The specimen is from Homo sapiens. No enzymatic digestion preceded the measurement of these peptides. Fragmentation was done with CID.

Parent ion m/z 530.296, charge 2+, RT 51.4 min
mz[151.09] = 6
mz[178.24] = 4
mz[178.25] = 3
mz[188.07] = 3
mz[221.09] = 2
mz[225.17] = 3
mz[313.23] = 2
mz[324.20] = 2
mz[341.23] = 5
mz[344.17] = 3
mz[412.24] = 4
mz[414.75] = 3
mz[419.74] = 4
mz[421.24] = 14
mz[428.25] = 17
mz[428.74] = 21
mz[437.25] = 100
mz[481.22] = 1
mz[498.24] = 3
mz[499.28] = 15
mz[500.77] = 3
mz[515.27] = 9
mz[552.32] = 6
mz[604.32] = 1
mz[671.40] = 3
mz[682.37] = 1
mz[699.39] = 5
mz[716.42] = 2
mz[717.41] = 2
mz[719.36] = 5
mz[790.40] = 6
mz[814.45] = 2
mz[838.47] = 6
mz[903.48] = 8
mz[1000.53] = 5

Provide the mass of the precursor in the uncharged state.
1058.577 Da, i.e. (m/z − 1.00728) × 2.

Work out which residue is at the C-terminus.
W, tryptophan.

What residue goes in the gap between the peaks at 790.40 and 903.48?
The interval measures 113.08 and matches leucine or isoleucine (L/I), residue mass 113.08.

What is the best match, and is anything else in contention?
RLAPNFRW, firm

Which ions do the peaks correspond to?
313.23 = a3, 324.20 = b3-NH3, 341.23 = b3, 344.17 = y2-NH3, 419.74 = b7-NH3++, 428.25 = b7++, 515.27 = PNFR internal, 552.32 = b5, 671.40 = a6, 682.37 = b6-NH3, 699.39 = b6, 719.36 = y5, 790.40 = y6, 838.47 = b7-NH3, 903.48 = y7

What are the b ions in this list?
b3, b5, b6 and b7.

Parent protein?
Protein BEX3 (BEX3, Q00994), residues 42 to 49.

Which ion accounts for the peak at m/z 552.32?
mz=552.32; ion=b5; description=the first 5 residues (RLAPN), charge 1+

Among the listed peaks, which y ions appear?
y5, y6 and y7.